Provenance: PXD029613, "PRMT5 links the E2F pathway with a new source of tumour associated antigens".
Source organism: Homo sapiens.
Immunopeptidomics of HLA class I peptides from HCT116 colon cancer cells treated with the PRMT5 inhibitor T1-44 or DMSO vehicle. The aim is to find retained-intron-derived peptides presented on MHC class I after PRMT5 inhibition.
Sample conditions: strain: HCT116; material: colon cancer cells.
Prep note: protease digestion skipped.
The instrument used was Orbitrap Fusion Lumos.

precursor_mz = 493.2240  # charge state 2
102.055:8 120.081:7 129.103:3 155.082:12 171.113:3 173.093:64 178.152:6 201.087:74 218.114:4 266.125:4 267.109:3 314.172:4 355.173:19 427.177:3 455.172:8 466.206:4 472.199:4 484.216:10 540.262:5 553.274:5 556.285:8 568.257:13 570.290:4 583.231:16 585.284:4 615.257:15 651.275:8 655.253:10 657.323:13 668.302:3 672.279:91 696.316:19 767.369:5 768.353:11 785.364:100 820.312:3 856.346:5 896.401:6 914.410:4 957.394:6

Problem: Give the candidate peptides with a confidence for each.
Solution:
  AELGMEHQA (99%)

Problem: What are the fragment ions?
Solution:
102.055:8 [Imm-E] 120.081:7 [none] 129.103:3 [none] 155.082:12 [none] 171.113:3 [int. LG] 173.093:64 [a2] 178.152:6 [none] 201.087:74 [b2] 218.114:4 [y2] 266.125:4 [int. HQ] 267.109:3 [int. EH] 314.172:4 [b3] 355.173:19 [y3] 427.177:3 [none] 455.172:8 [int. GMEH] 466.206:4 [y4-18] 472.199:4 [none] 484.216:10 [y4] 540.262:5 [none] 553.274:5 [none] 556.285:8 [none] 568.257:13 [none] 570.290:4 [none] 583.231:16 [none] 585.284:4 [none] 615.257:15 [y5] 651.275:8 [none] 655.253:10 [y6-17] 657.323:13 [none] 668.302:3 [none] 672.279:91 [y6] 696.316:19 [none] 767.369:5 [none] 768.353:11 [none] 785.364:100 [y7] 820.312:3 [none] 856.346:5 [none] 896.401:6 [b8] 914.410:4 [y8] 957.394:6 [none]

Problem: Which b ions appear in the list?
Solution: b2, b3 and b8.

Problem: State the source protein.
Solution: Phenylalanine--tRNA ligase alpha subunit (FARSA, Q9Y285), residues 28 to 36.

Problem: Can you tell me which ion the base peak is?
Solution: The peak at m/z 785.364 is the ion y7, which here means the last 7 residues (LGMEHQA), charge 1+.